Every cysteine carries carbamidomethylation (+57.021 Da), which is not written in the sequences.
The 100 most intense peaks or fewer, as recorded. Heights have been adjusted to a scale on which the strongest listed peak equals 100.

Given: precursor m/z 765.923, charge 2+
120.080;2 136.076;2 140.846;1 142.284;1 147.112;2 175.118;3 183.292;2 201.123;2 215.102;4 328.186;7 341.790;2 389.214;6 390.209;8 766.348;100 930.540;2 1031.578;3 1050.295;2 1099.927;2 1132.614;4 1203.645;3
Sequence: VDLATTTVELVANGK, probability 0.99
PTMs: none
Monoisotopic mass: 1529.8301 Da
Intensity explained: 21%
Bonds covered: 7 of 14
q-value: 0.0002
Observed mass: 1529.831 Da
Fragment annotation:
mz,ion
147.112,y1
201.123,int(TV)
215.102,b2
328.186,b3
389.214,y4
930.540,y9
1031.578,y10
1132.614,y11
1203.645,y12

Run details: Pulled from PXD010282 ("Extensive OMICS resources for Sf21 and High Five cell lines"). The study's record names Spodoptera frugiperda and Trichoplusia ni. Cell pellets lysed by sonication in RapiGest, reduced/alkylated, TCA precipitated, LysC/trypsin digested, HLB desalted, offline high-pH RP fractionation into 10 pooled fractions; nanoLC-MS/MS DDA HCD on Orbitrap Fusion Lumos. Conditions of this sample: strain: High Five; material: cells; extract: tryptic peptides, high pH reversed-phase prefractionated; method: MaxQuant Andromeda peak list, HCD FTMS. Protease for the digest: trypsin. Peaks come from MaxQuant's processed lists, in which most multiply charged fragments are given as 1+.